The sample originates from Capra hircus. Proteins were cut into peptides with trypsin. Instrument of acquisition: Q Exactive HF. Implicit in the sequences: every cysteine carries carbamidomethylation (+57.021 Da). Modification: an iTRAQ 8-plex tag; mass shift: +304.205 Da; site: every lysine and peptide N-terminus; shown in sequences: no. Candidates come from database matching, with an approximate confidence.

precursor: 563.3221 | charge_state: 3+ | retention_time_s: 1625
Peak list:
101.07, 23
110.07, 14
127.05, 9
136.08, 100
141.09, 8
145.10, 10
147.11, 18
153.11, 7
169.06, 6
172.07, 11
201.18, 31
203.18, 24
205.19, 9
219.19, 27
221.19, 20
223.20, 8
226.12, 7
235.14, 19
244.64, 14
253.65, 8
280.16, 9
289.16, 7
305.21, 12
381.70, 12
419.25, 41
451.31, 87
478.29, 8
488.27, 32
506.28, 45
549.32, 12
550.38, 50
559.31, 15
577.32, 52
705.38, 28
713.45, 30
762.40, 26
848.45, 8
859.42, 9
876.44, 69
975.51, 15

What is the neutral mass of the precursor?
Neutral mass: 1686.944 Da; formula: (m/z − 1.00728) × 3.

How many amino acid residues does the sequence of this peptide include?
10 residues.

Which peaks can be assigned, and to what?
451.31 y1, 550.38 y2, 713.45 y3, 419.25 b1, 506.28 b2, 577.32 b3, 705.38 b4, 762.40 b5, 876.44 b6, 975.51 b7, 488.27 b2-18, 559.31 b3-18, 859.42 b6-17, 478.29 a2, 848.45 a6, 172.07 internal GN, 101.07 imm. Q, 136.08 imm. Y, 305.21 intact tag

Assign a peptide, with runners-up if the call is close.
NSAQGNVYVK (99%)

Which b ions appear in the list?
b1, b2, b3, b4, b5, b6 and b7.